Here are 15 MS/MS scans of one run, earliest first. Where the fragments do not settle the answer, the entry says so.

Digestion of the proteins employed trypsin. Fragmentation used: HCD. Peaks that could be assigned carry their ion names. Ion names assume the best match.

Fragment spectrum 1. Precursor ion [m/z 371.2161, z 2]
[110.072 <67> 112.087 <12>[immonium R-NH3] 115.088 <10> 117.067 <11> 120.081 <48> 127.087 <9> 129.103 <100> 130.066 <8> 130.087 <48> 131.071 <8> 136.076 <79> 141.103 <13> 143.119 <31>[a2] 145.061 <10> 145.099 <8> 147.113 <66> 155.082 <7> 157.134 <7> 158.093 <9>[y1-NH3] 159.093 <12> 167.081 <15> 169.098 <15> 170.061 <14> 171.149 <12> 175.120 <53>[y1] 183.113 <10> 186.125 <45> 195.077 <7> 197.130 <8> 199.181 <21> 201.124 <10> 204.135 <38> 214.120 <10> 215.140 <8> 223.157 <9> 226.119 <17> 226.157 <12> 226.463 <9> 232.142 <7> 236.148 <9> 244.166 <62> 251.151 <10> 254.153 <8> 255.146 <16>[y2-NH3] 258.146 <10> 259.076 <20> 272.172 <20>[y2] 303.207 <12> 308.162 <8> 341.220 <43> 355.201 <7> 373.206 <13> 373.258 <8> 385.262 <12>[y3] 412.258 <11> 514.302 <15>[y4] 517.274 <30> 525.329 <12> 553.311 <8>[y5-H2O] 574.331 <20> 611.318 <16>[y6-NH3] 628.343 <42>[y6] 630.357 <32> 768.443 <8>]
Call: LGGEIPR
P(correct): 85%
Not ruled out: IGGELPR (confidence 5%)
Monoisotopic mass: 740.4181 Da
Mass error: -0.6 ppm
Matched intensity: 18%
Precursor neutral mass: 740.418 Da

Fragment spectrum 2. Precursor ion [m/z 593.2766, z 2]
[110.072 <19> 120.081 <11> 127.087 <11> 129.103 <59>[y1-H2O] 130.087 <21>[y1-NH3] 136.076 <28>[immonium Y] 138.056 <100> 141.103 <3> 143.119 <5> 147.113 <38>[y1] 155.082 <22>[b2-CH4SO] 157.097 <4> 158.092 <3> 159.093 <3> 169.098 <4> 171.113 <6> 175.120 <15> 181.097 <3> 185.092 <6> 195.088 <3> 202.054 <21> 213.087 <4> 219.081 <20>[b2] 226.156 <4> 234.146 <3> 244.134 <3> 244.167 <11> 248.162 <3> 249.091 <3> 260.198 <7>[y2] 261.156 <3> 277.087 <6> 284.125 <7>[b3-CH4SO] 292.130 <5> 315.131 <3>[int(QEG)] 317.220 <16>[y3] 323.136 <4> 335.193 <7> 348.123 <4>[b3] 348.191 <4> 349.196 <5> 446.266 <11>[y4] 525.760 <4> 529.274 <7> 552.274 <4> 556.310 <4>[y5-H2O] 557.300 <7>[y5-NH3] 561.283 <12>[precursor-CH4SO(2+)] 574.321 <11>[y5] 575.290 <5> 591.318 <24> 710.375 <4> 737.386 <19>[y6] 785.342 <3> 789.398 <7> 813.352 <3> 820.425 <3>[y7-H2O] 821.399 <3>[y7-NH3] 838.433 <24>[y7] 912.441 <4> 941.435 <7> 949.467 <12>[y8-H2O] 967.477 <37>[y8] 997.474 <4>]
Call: AM(+15.99)ETYQEGLK
P(correct): 99%
Monoisotopic mass: 1184.5383 Da
Mass error: +0.3 ppm
Matched intensity: 51%
Precursor neutral mass: 1184.539 Da

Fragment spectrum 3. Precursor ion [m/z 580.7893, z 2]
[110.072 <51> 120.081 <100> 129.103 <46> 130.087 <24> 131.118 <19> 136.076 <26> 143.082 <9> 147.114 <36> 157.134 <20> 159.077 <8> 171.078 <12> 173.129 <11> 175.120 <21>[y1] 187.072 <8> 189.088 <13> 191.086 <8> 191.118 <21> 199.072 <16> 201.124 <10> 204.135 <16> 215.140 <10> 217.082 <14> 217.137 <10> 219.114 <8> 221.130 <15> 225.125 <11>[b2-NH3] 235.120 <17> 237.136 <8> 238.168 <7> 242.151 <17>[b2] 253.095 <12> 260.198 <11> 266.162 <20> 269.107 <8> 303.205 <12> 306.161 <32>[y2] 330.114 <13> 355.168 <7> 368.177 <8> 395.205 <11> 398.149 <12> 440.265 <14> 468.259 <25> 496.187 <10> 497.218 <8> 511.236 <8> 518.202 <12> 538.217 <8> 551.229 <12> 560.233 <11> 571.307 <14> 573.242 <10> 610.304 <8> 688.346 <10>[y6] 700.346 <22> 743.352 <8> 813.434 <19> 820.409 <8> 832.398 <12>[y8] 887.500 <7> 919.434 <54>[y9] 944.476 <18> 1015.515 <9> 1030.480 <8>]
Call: IQSGSGPLDMR
P(correct): 80%
Precursor neutral mass: 1159.564 Da

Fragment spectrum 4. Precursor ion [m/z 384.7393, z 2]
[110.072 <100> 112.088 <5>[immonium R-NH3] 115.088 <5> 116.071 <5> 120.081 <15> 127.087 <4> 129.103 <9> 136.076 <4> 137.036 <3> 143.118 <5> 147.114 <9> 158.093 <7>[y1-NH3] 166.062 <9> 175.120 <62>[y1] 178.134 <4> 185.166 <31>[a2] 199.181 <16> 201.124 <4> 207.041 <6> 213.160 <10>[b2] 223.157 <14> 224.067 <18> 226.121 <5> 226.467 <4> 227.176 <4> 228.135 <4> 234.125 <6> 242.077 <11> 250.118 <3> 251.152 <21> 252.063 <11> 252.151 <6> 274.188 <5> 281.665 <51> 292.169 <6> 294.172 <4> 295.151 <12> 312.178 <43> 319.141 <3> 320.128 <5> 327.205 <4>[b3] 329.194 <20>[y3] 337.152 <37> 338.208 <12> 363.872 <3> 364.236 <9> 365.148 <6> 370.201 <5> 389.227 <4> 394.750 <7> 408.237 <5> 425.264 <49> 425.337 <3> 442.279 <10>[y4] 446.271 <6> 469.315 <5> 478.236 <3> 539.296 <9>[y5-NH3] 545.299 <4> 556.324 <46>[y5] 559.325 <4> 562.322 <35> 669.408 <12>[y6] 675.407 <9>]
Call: VLNLPGR
P(correct): 80%
Precursor neutral mass: 767.464 Da

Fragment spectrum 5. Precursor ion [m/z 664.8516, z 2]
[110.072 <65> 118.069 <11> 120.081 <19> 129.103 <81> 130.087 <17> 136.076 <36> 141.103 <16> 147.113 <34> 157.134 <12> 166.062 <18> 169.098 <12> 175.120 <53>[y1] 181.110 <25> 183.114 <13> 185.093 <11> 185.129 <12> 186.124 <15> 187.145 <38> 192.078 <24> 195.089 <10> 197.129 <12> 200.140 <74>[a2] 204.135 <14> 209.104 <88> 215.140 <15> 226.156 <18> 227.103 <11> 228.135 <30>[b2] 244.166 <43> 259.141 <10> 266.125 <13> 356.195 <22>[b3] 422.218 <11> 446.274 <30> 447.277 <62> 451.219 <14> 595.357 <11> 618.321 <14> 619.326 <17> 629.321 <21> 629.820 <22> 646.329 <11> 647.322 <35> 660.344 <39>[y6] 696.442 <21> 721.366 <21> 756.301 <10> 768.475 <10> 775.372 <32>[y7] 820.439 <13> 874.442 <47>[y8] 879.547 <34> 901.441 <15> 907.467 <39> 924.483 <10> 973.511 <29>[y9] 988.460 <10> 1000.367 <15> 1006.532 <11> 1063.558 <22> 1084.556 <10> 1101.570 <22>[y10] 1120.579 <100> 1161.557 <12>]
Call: NIQVVDGSNNLR
P(correct): 90%
Monoisotopic mass: 1327.6844 Da
Mass error: +3.2 ppm
Matched intensity: 21%
Precursor neutral mass: 1327.689 Da
Another precursor seems to contribute: AHGGVSVFGGVGER (2+, m/z 664.84): 209.10 [b2] | 266.13 [b3] | 422.22 [b5] | 721.37 [y7] | 820.44 [y8] | 907.47 [y9] | 1006.53 [y10] | 1063.56 [y11] | 1120.58 [y12]

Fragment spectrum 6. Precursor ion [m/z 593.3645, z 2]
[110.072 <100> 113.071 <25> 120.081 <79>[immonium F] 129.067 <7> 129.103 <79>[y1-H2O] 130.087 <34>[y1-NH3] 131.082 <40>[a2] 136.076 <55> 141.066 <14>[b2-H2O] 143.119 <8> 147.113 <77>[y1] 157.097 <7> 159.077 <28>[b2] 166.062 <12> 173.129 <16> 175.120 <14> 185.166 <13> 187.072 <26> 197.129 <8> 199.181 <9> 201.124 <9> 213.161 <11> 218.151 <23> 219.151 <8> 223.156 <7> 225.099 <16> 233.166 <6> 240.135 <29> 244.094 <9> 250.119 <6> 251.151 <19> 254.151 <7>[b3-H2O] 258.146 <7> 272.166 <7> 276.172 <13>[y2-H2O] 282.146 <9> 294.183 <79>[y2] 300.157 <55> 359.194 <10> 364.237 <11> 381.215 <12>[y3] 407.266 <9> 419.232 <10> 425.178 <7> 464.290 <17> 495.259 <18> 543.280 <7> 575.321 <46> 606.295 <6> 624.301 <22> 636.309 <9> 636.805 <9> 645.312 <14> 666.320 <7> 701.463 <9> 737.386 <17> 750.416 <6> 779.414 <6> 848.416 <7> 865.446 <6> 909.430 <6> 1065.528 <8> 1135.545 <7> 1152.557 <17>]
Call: GTLILPPLSFK
P(correct): 45%
Not ruled out: QSVAVGAVIITK (confidence 20%)
Precursor neutral mass: 1184.714 Da

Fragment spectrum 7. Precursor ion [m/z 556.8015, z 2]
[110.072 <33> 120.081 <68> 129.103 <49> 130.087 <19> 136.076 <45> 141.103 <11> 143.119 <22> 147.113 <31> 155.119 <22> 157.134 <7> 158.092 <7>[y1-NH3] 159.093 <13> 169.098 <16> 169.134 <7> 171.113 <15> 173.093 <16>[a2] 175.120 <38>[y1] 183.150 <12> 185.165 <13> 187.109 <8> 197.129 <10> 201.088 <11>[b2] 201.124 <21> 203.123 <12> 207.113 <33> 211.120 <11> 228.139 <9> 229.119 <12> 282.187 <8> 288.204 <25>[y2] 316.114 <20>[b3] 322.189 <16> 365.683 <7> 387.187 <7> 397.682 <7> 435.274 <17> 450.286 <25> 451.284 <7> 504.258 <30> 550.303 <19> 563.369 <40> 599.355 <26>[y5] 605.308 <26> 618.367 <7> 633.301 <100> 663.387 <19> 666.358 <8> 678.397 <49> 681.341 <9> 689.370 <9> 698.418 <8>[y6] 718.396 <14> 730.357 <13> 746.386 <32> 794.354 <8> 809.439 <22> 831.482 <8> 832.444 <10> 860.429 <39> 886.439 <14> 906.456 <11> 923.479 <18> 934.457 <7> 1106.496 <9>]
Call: AEDVVPVDLR
P(correct): 80%
Precursor neutral mass: 1111.588 Da
Another precursor seems to contribute: ARFEELNMDLFRK (3+, m/z 556.96): 147.11 [y1] | 450.29 [y3] | 504.26 [b4] | 563.37 [y4] | 633.30 [b5] | 678.40 [y5] | 746.39 [b6] | 809.44 [y6] | 860.43 [b7] | 923.48 [y7] | 1106.50 [b9]

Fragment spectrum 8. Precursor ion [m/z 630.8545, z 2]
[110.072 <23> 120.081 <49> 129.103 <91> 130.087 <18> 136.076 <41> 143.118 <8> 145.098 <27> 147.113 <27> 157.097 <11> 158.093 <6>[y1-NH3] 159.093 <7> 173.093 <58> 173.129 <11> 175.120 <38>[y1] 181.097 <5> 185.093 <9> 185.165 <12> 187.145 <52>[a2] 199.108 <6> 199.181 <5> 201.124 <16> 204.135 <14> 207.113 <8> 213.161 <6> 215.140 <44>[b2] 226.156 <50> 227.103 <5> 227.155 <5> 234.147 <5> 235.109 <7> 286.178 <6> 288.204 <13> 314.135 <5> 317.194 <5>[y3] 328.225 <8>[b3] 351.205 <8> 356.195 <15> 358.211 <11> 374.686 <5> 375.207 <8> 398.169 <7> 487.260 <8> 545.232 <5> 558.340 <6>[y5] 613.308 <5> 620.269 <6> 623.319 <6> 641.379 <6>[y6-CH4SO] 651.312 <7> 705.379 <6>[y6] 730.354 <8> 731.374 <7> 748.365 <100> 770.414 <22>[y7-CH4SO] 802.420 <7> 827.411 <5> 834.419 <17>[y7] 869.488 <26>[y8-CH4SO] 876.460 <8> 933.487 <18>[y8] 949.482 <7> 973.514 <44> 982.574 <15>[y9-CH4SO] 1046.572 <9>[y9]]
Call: TLIVEM(+15.99)LQAAR
P(correct): 99%
Monoisotopic mass: 1259.6908 Da
Mass error: +2.9 ppm
Matched intensity: 25%
Precursor neutral mass: 1259.694 Da
Another precursor seems to contribute: SPEFAEINPMK (2+, m/z 631.81): 147.11 [y1] | 185.09 [b2] | 314.14 [b3] | 375.21 [y3] | 802.42 [y7] | 949.48 [y8]

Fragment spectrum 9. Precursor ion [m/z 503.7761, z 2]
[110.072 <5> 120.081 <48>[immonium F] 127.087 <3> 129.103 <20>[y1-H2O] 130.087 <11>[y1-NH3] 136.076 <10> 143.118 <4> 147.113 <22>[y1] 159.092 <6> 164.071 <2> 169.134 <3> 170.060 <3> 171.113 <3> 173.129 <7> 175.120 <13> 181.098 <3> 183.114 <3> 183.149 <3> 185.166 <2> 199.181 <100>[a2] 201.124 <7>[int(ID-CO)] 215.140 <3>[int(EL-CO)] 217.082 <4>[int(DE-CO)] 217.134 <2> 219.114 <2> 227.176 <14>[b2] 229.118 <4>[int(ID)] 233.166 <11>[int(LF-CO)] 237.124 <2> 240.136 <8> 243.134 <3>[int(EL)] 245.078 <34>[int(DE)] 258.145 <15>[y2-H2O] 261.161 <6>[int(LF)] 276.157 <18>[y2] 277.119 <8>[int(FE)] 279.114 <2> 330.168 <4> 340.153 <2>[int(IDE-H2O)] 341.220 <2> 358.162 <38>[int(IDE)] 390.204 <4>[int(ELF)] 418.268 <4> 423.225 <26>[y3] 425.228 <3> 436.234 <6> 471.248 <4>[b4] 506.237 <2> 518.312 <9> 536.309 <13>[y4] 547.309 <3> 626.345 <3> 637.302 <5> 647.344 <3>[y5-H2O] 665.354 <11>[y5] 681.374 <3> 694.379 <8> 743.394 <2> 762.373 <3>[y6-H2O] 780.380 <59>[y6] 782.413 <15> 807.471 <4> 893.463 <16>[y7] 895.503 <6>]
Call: LIDELFEK
P(correct): 99%
Monoisotopic mass: 1005.5383 Da
Mass error: -0.6 ppm
Matched intensity: 75%
Precursor neutral mass: 1005.538 Da

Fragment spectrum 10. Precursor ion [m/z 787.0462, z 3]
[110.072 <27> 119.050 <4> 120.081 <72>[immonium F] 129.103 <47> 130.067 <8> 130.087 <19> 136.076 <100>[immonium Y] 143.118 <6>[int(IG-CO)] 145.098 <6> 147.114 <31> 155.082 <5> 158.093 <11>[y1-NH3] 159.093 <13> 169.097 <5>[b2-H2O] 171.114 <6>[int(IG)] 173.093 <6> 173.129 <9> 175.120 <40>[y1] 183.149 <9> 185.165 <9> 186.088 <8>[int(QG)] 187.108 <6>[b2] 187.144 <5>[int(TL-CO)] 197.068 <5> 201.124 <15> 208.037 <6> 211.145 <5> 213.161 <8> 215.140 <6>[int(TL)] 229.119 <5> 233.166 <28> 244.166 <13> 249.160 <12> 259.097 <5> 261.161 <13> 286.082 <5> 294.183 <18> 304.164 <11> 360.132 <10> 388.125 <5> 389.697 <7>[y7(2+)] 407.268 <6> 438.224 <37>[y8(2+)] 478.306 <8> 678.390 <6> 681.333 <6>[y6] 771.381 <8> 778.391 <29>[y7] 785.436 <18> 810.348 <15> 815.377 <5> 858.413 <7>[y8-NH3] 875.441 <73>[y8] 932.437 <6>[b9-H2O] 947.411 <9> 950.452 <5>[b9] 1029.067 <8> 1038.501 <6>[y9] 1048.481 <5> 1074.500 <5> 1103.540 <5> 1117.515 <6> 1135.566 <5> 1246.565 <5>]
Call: VSTSVDM(+15.99)TLIGNSYPPSQGSFR
P(correct): 90%
Monoisotopic mass: 2358.1162 Da
Mass error: +0.3 ppm
Matched intensity: 48%
Precursor neutral mass: 2358.117 Da

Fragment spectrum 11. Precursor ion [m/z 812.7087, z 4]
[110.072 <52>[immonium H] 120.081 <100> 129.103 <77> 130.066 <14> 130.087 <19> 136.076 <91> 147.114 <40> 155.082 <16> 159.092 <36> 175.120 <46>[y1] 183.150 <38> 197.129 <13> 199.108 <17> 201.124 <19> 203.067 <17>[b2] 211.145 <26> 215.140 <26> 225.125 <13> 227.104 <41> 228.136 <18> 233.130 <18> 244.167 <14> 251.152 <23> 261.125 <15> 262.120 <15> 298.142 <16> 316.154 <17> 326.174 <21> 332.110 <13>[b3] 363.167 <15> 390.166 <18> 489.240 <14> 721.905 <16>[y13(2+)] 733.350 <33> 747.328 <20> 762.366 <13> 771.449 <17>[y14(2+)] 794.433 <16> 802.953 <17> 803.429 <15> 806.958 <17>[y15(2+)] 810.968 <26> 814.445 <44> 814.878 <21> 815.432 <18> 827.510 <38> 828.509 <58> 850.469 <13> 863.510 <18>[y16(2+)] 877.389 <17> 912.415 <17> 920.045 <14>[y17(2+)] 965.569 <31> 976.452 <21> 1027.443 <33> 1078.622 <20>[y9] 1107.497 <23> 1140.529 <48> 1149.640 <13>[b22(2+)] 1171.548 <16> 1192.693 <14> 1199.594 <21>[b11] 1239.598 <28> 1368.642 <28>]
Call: SDELEATRPSIPILLAVGAVHQHLIQNGLR
P(correct): 90%
Monoisotopic mass: 3246.7837 Da
Mass error: +6.8 ppm
Matched intensity: 16%
Precursor neutral mass: 3246.806 Da

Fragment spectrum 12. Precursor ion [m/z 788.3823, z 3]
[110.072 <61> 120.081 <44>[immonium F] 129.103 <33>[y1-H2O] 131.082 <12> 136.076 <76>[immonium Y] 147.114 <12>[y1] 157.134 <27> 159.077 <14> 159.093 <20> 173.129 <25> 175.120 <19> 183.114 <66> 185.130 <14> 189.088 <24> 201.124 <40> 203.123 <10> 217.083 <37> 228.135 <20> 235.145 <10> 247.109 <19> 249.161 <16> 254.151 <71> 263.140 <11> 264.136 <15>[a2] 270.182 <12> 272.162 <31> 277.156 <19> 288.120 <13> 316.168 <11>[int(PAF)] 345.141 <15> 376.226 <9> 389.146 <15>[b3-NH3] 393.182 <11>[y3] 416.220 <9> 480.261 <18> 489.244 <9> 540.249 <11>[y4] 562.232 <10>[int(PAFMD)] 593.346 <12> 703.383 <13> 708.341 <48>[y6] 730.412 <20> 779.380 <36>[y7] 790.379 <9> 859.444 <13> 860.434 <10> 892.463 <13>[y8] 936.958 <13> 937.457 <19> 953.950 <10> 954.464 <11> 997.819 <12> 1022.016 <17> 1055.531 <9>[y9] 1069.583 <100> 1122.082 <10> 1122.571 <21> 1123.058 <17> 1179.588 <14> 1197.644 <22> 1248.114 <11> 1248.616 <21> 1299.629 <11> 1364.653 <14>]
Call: QYNLDNKLDGFYIAPAFMDK
P(correct): 90%
Monoisotopic mass: 2362.1304 Da
Mass error: -2.2 ppm
Matched intensity: 25%
Precursor neutral mass: 2362.125 Da

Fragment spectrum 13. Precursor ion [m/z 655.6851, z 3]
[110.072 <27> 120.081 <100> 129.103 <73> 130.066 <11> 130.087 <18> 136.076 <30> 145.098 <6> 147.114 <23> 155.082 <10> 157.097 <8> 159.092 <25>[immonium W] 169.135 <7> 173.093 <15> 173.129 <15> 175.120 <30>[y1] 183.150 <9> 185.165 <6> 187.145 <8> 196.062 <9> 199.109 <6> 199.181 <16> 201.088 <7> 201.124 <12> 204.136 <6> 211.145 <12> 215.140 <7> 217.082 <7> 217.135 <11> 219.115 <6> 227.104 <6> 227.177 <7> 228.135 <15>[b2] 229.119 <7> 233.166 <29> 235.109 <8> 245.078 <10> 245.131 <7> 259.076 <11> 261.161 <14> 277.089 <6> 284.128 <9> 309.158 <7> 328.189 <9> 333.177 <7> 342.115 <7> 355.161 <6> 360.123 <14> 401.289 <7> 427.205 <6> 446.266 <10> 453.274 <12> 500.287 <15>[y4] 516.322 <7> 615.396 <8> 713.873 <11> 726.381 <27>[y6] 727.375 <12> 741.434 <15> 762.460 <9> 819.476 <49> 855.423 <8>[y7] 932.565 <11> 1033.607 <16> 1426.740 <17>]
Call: LNVVLGGGTWLEPEPIDR
P(correct): 85%
Monoisotopic mass: 1964.0367 Da
Mass error: -1.7 ppm
Matched intensity: 13%
Precursor neutral mass: 1964.033 Da
Another precursor seems to contribute: EM(+15.99)TLGFVDLLR (2+, m/z 655.34): 277.09 [b2] | 401.29 [y3] | 762.46 [y6] | 819.48 [y7] | 932.57 [y8] | 1033.61 [y9]

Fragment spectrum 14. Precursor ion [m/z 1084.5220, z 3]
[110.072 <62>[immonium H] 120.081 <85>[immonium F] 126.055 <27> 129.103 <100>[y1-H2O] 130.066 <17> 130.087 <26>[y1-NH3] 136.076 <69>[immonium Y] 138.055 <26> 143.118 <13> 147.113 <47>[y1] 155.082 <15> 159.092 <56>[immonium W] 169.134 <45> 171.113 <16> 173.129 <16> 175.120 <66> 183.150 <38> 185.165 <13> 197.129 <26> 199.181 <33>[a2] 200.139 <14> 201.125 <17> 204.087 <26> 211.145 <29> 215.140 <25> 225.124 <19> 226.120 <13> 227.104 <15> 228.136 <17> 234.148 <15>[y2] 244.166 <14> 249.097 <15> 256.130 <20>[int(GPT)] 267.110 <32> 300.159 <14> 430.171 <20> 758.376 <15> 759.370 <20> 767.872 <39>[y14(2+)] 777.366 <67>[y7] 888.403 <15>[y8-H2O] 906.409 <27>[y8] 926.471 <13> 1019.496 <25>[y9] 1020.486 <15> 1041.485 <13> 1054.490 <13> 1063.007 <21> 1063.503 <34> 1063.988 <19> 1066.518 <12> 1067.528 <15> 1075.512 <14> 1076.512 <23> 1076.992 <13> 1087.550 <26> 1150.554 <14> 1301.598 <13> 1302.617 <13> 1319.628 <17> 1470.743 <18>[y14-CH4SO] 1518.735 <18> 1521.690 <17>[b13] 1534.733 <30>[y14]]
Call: LIDYGFHGPTM(+15.99)SWPVPGTLM(+15.99)IEPTESESK
P(correct): 80%
Not ruled out: LIDYGFHGPTMSW(+15.99)PVPGTLM(+15.99)IEPTESESK (confidence 5%)
Precursor neutral mass: 3250.544 Da

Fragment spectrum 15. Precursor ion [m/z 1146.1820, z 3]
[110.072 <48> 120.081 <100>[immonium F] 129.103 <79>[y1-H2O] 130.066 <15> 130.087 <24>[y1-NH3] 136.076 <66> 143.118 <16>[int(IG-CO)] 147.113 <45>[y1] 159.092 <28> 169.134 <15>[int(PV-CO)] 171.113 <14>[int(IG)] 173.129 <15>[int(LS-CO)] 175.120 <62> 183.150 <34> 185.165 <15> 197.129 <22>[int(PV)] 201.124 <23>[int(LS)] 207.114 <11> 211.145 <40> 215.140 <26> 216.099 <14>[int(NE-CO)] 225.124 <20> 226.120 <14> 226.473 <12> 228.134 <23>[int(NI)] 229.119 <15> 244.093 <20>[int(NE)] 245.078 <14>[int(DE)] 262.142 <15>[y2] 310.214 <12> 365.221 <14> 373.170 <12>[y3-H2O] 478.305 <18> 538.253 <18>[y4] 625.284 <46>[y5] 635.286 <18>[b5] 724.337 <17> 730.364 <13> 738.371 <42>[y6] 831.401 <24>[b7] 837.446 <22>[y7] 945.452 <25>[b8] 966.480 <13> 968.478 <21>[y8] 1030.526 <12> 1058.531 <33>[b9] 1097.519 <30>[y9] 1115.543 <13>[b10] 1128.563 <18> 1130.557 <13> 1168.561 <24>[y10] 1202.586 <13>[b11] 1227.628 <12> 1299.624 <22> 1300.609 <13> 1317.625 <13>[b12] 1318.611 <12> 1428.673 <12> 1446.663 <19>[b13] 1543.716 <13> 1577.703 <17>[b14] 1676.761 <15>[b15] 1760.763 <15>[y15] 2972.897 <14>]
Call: SDFREPVNIGSDEMVSMNEMAEMVLSFEDK
P(correct): 90%
Monoisotopic mass: 3435.4979 Da
Mass error: +7.6 ppm
Matched intensity: 57%
Precursor neutral mass: 3435.524 Da